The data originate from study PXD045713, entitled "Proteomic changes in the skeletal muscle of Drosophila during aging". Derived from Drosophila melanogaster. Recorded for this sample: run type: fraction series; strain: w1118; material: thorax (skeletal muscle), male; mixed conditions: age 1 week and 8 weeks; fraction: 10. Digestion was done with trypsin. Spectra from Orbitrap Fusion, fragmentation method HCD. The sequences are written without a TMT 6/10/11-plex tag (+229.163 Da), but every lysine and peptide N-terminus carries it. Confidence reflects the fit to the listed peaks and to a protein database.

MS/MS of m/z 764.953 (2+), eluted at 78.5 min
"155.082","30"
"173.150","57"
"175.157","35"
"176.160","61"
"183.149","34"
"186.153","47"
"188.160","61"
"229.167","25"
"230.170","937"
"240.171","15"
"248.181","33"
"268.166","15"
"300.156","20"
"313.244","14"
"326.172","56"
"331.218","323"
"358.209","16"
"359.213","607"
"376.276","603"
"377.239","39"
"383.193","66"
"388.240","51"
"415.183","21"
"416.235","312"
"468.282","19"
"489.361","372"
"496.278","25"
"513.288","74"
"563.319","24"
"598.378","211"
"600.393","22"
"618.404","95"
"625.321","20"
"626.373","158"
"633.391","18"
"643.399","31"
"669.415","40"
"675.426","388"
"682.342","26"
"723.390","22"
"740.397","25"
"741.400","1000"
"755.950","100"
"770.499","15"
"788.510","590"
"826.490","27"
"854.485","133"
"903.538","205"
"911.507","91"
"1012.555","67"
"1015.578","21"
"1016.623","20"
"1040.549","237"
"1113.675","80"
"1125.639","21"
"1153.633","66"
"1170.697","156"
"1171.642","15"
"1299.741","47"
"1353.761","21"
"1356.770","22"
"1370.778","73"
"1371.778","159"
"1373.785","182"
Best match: EGPIDLGEIK (99%)
Elemental formula: C63[13C]8H119N13[15N]2O21; Intensity explained: 86%; Cleavages seen: 9 of 9; Protein's organism: Drosophila melanogaster
Peak assignments:
"155.082","30" [int(GP)]
"173.150","57" [unassigned]
"175.157","35" [unassigned]
"176.160","61" [unassigned]
"183.149","34" [unassigned]
"186.153","47" [unassigned]
"188.160","61" [unassigned]
"229.167","25" [unassigned]
"230.170","937" [tag ion]
"240.171","15" [unassigned]
"248.181","33" [unassigned]
"268.166","15" [int(GPI)]
"300.156","20" [int(LGE)]
"313.244","14" [unassigned]
"326.172","56" [int(PID)]
"331.218","323" [a1+]
"358.209","16" [unassigned]
"359.213","607" [b1+]
"376.276","603" [y1+]
"377.239","39" [unassigned]
"383.193","66" [int(GPID)]
"388.240","51" [a2+]
"415.183","21" [int(DLGE)]
"416.235","312" [b2+]
"468.282","19" [unassigned]
"489.361","372" [y2+]
"496.278","25" [int(PIDLG)]
"513.288","74" [b3+]
"563.319","24" [unassigned]
"598.378","211" [a4+]
"600.393","22" [y3-H2O+]
"618.404","95" [y3+]
"625.321","20" [int(PIDLGE)]
"626.373","158" [b4+]
"633.391","18" [unassigned]
"643.399","31" [unassigned]
"669.415","40" [unassigned]
"675.426","388" [y4+]
"682.342","26" [unassigned]
"723.390","22" [b5-H2O+]
"740.397","25" [unassigned]
"741.400","1000" [b5+]
"755.950","100" [parent-H2O++]
"770.499","15" [y5-H2O+]
"788.510","590" [y5+]
"826.490","27" [a6+]
"854.485","133" [b6+]
"903.538","205" [y6+]
"911.507","91" [b7+]
"1012.555","67" [a8+]
"1015.578","21" [unassigned]
"1016.623","20" [y7+]
"1040.549","237" [b8+]
"1113.675","80" [y8+]
"1125.639","21" [a9+]
"1153.633","66" [b9+]
"1170.697","156" [y9+]
"1171.642","15" [unassigned]
"1299.741","47" [unassigned]
"1353.761","21" [unassigned]
"1356.770","22" [unassigned]
"1370.778","73" [unassigned]
"1371.778","159" [unassigned]
"1373.785","182" [unassigned]